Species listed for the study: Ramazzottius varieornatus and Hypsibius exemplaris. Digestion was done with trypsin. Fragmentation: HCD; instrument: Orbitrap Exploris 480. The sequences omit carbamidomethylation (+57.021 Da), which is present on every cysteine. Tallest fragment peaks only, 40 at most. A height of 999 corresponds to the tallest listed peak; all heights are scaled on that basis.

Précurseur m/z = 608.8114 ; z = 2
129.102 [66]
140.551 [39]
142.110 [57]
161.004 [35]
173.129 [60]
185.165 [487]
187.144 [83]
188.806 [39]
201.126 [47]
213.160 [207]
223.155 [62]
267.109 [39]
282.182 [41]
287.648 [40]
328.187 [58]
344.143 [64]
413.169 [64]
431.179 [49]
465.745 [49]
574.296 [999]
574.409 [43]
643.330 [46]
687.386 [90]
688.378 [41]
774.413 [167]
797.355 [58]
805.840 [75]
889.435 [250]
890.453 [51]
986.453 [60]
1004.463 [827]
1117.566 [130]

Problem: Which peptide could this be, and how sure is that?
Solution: VLDDSLPAGSSR
ID confidence: confident, 99%
Other contenders: none found

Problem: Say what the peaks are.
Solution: a2 (185.165); b2 (213.160); internal LPA (282.182); y6^2 (287.648); b3 (328.187); internal LDD (344.143); internal LDDS (431.179); y6 (574.296); b6 (643.330); y7 (687.386); y8 (774.413); y9 (889.435); y10-18 (986.453); y10 (1004.463)